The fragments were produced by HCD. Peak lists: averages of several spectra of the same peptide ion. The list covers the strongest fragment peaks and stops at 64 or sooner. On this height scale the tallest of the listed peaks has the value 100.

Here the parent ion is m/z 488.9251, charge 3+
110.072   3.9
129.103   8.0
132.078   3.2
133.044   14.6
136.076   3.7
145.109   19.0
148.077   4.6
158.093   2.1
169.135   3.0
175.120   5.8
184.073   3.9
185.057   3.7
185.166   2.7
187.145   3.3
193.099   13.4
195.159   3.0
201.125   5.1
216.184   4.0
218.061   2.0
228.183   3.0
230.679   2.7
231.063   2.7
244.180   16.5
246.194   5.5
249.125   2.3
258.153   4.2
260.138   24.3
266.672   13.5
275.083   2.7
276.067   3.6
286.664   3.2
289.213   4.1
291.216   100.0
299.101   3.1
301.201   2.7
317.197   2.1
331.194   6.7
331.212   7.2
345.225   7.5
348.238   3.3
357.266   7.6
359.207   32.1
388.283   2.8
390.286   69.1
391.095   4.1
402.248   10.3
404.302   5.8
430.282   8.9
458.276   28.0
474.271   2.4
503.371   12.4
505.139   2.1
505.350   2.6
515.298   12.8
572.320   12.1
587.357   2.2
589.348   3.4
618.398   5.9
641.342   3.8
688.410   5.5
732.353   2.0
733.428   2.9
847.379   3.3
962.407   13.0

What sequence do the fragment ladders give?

Neutral mass 1463.753 Da (precursor m/z 488.9251, 3+).

y series from the C-terminal end, starting value H2O + H+ (19.018):
y1 291.216: +272.198 = K(+144.10)
y2 390.286: +99.070 = V
y3 503.371: +113.085 = L/I
y4 618.398: +115.027 = D
y5 733.428: +115.030 = D
From the final y ion to the whole peptide (MH+): 731.33 = a gap (residues unknown)

b ladder from the N-terminus, baseline proton = 1.007:
b1 260.138: +259.131 = D with the terminal +144.10
b2 359.207: +99.069 = V
b3 458.276: +99.069 = V
b4 515.298: +57.022 = G
b5 572.320: +57.022 = G
b? 732.353: +160.033 = a gap consistent with C + G
b? 847.379: +115.026 = D
b? 962.407: +115.028 = D
Spacing between the final b ion and MH+ minus water: 484.34 = a gap (residues unknown)

Sequence with mass gaps: (+144.10)-DVVGG(160.033 Da)DDLVK(+144.10). Each L may be isoleucine.

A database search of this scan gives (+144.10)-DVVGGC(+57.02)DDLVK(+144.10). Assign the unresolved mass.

C(+57.02) accounts for the 160.033 gap (calc. 160.031).
Its calculated mass is 1463.753 Da, and the precursor gives 1463.753.

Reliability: high, 99%
Fragment annotation: 133.044 [Imm-C(cam)], 145.109 [cleaved tag], 218.061 [GC(+57.02) internal], 231.063 [DD internal], 260.138 [b1], 275.083 [GGC(+57.02) internal], 276.067 [C(+57.02)D internal], 291.216 [y1], 331.212 [a2], 359.207 [b2], 390.286 [y2], 391.095 [C(+57.02)DD internal], 430.282 [a3], 458.276 [b3], 503.371 [y3], 515.298 [b4], 572.320 [b5], 618.398 [y4], 732.353 [b6], 733.428 [y5], 847.379 [b7], 962.407 [b8]